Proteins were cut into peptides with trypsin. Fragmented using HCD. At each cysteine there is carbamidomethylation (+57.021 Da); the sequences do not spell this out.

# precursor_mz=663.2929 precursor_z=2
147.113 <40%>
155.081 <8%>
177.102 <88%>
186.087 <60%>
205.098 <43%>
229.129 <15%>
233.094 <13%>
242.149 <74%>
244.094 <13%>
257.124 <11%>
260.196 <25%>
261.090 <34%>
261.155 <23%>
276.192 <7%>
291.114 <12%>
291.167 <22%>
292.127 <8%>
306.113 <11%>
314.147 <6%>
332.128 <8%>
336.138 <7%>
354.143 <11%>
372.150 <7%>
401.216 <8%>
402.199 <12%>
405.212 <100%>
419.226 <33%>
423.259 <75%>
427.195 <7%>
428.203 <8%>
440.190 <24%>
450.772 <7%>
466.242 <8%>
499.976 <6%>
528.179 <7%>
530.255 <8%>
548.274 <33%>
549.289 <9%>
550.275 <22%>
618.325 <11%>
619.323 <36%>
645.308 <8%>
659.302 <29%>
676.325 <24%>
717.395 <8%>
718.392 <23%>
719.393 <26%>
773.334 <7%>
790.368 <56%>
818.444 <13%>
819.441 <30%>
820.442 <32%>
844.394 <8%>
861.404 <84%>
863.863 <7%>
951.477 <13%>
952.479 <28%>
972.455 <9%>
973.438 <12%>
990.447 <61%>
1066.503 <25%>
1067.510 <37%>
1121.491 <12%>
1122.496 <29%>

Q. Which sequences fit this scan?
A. GFMEANQEQGSK
Posterior probability: 99%

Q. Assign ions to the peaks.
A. y1 = 147.113 | a2 = 177.102 | b2 = 205.098 | y3 = 291.167 | int(ANQ) = 314.147 | int(MEA) = 332.128 | b3 = 336.138 | int(NQE-H2O) = 354.143 | int(NQE) = 372.150 | y4-H2O = 401.216 | y4-NH3 = 402.199 | y4 = 419.226 | y5-H2O = 530.255 | y6-NH3 = 659.302 | y6 = 676.325 | y7 = 790.368 | y8 = 861.404 | y9 = 990.447 | y10 = 1121.491

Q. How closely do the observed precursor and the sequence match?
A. The mass error is -0.4 ppm, as the calculated m/z is 663.2932.

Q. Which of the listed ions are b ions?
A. b2 and b3.

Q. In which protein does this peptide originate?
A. Uncharacterized protein (B9G79_01720, A0A1Z3N4H1, Bdellovibrio bacteriovorus), residues 79 to 90.